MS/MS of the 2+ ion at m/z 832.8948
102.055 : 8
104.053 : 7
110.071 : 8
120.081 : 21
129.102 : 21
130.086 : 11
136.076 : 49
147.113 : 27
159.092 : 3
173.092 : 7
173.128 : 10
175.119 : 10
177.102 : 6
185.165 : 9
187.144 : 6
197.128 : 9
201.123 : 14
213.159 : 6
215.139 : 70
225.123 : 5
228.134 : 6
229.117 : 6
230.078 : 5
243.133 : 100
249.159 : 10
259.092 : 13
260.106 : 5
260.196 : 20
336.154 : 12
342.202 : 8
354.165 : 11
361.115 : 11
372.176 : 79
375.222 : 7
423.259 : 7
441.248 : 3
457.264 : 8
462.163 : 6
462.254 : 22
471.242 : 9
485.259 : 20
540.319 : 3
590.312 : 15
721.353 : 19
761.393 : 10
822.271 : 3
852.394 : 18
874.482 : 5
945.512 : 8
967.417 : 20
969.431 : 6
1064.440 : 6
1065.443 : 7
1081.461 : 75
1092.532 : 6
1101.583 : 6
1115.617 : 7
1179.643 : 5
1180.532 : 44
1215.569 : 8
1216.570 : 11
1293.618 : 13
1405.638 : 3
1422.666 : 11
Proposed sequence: LEELVNDMMQSDLK (prob. 99%)
Calculated mass: 1663.7797 Da; Error: -2.8 ppm; Share of listed intensity explained: 75%; Backbone bonds with an ion: 12 of 13; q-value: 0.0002; Stretches of unproven order: L1-E2
Fragment matches: y1 at 147.113 | y2 at 260.196 | y3 at 375.222 | y4 at 462.254 | y5 at 590.312 | y6 at 721.353 | y7 at 852.394 | y8 at 967.417 | y9 at 1081.461 | y10 at 1180.532 | y11 at 1293.618 | y12 at 1422.666 | b2 at 243.133 | b3 at 372.176 | b4 at 485.259 | y1-H2O at 129.102 | y1-NH3 at 130.086 | y9-NH3 at 1064.440 | y12-NH3 at 1405.638 | b2-H2O at 225.123 | b3-H2O at 354.165 | a2 at 215.139 | a4 at 457.264 | LV-CO internal at 185.165 | DL-CO internal at 201.123 | LV internal at 213.159 | DL internal at 229.117 | ND internal at 230.078 | EE internal at 259.092 | MQ internal at 260.106 | ELV internal at 342.202 | NDM internal at 361.115 | MQSD internal at 462.163 | EELV internal at 471.242 | immonium E at 102.055 | immonium M at 104.053 | y9-NH3 isotope at 1065.443
Apparently also in the isolation window: YTTGQGLAIGGMIVER, charge 2, m/z 833.43; its peaks: y1 at 175.119 | y7 at 761.393 | y8 at 874.482 | y9 at 945.512 | y11 at 1115.617

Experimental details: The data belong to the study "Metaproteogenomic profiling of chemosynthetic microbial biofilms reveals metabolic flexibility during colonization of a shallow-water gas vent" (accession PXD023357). Conditions of this sample: organism: microbial mat metagenome (Epsilon- and Gammaproteobacteria); material: filamentous microbial biofilm; setting: shallow-water marine gas vent, about 3 m depth; extract: total protein, Laemmli buffer and urea, in-gel trypsin digest; method: label-free nanoLC-MS/MS, C18, Q Exactive HF, data-dependent acquisition. Protease: trypsin.